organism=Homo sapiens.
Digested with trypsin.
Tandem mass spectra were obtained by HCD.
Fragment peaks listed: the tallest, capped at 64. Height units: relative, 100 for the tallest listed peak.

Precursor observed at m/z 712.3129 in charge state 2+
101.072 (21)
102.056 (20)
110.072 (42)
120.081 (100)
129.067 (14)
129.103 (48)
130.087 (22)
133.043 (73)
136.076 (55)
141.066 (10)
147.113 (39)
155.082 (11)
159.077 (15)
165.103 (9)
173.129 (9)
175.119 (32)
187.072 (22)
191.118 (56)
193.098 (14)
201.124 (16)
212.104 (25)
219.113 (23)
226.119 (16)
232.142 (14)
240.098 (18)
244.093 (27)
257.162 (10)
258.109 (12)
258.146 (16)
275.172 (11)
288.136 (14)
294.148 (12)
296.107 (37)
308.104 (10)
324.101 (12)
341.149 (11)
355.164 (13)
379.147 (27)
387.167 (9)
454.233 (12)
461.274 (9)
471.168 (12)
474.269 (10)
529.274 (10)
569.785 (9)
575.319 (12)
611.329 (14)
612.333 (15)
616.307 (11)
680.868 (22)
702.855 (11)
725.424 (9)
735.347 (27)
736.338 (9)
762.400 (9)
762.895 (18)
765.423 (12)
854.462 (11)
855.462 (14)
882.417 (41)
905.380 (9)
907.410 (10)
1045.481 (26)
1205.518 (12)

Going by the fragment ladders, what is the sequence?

A precursor at m/z 712.3129 with charge 2+ means a neutral mass of 1422.611 Da.

y fragments, read from the C-terminus, starting with one water and one proton (19.018):
y1 147.113: +128.095 = K
y2 275.172: +128.059 = Q
y4 461.274: +186.102 = a gap that may be S + V (this step gives no order)
y5 575.319: +114.045 = N
y6 735.347: +160.028 = C(+57.02)
y7 882.417: +147.070 = F
y8 1045.481: +163.064 = Y
y9 1205.518: +160.037 = C(+57.02)
MH+ minus the last y ion: 218.10 = a gap that may be A + F (this step gives no order)

b ladder from the N-terminus, baseline proton = 1.007:
b2 219.113: +218.106 = a gap that may be A + F (this step gives no order)
b3 379.147: +160.034 = C(+57.02)

Result: [218.106 Da]C[Carbamidomethyl]YFC[Carbamidomethyl]N[186.102 Da]QK, incomplete where a mass is shown.

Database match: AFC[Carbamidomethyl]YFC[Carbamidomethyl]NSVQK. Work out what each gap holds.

218.106 Da is AF, whose residues add up to 218.106.
186.102 Da is SV, whose residues add up to 186.100.
Calculated mass 1422.606 Da; observed 1422.611 Da.

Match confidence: 0.99
Identified fragments:
| m/z | ion |
|---|---|
| 147.113 | y1 |
| 275.172 | y2 |
| 461.274 | y4 |
| 575.319 | y5 |
| 735.347 | y6 |
| 882.417 | y7 |
| 1045.481 | y8 |
| 1205.518 | y9 |
| 219.113 | b2 |
| 379.147 | b3 |
| 129.103 | y1-H2O |
| 130.087 | y1-NH3 |
| 257.162 | y2-H2O |
| 258.146 | y2-NH3 |
| 191.118 | a2 |
| 471.168 | FC[Carbamidomethyl]Y internal |
| 101.072 | immonium Q |
| 120.081 | immonium F |
| 133.043 | immonium C(cam) |
| 136.076 | immonium Y |